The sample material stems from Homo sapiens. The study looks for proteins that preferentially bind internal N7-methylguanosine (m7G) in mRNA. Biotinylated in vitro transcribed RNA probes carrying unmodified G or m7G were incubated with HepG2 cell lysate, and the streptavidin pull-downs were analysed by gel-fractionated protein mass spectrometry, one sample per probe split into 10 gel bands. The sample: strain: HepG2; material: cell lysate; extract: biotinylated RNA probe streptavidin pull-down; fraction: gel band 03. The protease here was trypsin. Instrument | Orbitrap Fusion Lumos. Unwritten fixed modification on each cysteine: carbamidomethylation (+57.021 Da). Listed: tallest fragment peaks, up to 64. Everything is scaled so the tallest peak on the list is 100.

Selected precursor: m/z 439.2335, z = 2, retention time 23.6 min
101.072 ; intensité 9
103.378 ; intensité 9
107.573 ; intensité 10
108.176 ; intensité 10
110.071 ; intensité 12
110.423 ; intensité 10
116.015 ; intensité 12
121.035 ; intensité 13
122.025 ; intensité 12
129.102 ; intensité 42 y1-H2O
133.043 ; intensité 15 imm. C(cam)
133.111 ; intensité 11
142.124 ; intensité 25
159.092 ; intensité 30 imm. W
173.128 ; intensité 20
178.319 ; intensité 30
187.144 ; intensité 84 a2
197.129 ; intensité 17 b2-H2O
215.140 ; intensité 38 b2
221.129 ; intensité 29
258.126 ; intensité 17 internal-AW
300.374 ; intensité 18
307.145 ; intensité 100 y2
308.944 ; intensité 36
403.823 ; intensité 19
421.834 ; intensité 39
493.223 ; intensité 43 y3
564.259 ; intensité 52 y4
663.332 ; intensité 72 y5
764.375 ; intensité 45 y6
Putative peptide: ITVAWCK
Assignment confidence: confident
Alternatives: none
Modifications: only the fixed ones
Formula: C40H64N10O10S
Calculated mass: 876.4528 Da
Mass error: -0.4 ppm
Intensity explained: 63%
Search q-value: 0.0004
Residues whose order the peaks leave open: C6-K7